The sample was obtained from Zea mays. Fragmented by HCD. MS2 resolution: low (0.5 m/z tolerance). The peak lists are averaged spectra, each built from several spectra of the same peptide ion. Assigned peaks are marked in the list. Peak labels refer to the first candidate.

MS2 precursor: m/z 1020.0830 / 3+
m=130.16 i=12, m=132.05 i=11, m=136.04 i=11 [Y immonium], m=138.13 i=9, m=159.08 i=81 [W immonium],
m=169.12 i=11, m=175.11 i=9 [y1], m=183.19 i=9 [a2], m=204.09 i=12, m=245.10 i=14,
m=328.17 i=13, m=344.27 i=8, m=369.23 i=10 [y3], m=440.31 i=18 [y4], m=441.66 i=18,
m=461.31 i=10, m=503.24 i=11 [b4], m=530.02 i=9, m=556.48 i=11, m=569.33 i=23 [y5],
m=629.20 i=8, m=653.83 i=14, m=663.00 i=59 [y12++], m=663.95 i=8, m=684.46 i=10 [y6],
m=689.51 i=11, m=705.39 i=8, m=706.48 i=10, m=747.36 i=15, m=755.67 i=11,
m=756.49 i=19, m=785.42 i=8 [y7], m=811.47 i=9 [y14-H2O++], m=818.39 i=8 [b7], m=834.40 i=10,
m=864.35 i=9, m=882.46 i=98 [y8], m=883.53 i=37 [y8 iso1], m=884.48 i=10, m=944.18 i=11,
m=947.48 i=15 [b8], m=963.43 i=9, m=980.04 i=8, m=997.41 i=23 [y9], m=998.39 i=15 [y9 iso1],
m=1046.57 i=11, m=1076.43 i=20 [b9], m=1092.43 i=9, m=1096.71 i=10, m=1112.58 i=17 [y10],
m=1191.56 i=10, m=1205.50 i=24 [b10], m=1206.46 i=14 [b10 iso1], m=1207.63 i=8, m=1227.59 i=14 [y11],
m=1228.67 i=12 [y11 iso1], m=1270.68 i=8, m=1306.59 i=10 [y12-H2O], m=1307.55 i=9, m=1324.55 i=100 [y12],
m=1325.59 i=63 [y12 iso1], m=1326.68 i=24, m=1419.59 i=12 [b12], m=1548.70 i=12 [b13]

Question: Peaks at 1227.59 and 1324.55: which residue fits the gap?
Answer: They sit 96.96 apart, and that matches proline (P) (residue mass 97.05).

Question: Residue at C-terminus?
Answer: Arginine [R].

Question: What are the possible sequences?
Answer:
#1 LPYEADEEEEVDEWPDDDPTDEAGHR - 99%

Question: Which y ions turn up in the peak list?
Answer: y1, y3, y4, y5, y6, y7, y8, y9, y10, y11 and y12.